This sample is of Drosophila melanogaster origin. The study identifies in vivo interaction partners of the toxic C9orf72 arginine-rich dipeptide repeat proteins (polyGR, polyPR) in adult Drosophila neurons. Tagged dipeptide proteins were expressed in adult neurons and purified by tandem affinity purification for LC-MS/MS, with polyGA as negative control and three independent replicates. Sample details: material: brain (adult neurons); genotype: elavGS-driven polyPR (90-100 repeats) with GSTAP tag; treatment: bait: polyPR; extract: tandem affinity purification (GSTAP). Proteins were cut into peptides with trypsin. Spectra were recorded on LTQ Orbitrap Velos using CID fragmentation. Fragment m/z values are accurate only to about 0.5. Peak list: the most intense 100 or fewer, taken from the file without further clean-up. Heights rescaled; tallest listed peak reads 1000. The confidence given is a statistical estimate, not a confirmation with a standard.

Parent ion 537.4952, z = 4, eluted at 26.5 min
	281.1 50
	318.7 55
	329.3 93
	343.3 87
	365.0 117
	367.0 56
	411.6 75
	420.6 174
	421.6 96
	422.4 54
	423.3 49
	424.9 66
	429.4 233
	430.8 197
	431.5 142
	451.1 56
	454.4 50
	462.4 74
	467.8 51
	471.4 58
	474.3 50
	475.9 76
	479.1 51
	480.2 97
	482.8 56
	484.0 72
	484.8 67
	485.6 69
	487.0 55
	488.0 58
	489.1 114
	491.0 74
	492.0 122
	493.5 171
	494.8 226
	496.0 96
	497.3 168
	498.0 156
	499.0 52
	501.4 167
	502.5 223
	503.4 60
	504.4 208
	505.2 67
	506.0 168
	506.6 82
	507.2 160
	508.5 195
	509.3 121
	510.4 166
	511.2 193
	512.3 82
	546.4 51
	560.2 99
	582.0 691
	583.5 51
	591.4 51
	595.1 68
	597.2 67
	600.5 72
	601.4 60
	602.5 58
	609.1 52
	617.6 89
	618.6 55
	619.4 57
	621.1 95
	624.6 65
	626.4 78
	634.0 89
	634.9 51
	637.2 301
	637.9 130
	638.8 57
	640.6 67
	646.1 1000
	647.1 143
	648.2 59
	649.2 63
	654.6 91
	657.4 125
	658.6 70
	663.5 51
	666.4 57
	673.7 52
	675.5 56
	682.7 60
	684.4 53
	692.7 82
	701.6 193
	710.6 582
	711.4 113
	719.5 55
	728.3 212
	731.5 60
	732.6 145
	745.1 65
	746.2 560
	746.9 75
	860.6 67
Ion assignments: y12^2 at 646.1, y11^2 at 582.0, y13^2 at 710.6, y14^2 at 746.2, b7^2 at 429.4, b6 at 728.3, b4-H2O at 511.2, b8^2 at 493.5, y7 at 732.6, b5 at 657.4, b6^2 at 365.0, b5^2 at 329.3, b3 at 343.3, b4-H2O iso1 at 512.3, b5 iso1 at 658.6, y5 at 546.4
Match: GREE(cam)QAEQDGEEEGGRVSK
Confidence: 0.35
Competing matches: GRE(cam)EQAEQDGEEEGGRVSK, 0.25; (cam)-GREEQAEQDGEEEGGRVSK, 0.10; none of these, 0.30